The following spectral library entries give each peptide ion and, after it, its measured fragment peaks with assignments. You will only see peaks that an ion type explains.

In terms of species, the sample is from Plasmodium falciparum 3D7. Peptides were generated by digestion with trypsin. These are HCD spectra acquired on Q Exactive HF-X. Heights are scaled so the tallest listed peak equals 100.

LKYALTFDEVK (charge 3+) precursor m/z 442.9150
120.081 100 immonium F
203.128 68 b3++
357.217 5 y3-H2O
476.289 7 b4
490.250 18 y4
532.764 7 b9-NH3++
637.321 17 y5
738.369 8 y6
833.443 4 y7-H2O
Match confidence: 0.99